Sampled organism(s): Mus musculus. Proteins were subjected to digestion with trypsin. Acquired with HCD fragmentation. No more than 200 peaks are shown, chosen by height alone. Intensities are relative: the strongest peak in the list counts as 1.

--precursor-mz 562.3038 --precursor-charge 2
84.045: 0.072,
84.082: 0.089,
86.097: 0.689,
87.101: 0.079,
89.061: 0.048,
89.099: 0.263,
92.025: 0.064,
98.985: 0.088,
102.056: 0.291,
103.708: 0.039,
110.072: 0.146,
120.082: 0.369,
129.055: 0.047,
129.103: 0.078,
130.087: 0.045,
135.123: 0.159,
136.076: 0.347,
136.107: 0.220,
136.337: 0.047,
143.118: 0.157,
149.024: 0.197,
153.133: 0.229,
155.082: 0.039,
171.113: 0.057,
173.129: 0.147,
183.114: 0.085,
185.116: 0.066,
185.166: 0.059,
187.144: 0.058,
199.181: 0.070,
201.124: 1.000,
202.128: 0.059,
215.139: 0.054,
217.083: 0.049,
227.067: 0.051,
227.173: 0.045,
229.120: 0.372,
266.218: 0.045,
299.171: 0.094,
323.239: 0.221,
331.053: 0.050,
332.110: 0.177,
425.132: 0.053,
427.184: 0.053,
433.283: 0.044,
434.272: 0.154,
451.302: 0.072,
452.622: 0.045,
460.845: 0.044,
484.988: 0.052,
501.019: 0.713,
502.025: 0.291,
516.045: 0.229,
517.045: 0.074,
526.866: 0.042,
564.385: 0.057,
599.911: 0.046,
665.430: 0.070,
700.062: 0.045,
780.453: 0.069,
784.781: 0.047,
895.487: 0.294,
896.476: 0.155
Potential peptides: {"VEDDTLQGLK(+6)": "near certain"}
PTMs: a heavy SILAC label on K10; Molecular formula: C41[13C]6H80N12O19; Precursor error: +5.9 ppm; Bonds covered: 8 of 9; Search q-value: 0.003; Taxon: Mus musculus
Marked peaks:
84.045 → Imm-E-H2O
86.097 → Imm-L/I
87.101 → Imm-L/I 13C
102.056 → Imm-E
135.123 → y1-H2O
136.107 → y1-NH3
143.118 → int. GL-CO
153.133 → y1
171.113 → int. GL
187.144 → int. TL-CO
201.124 → a2
202.128 → a2 13C
215.139 → int. TL
217.083 → int. DT
229.120 → b2
266.218 → y2
299.171 → int. LQG
323.239 → y3
332.110 → int. DDT
434.272 → y4-NH3
451.302 → y4
564.385 → y5
665.430 → y6
780.453 → y7
895.487 → y8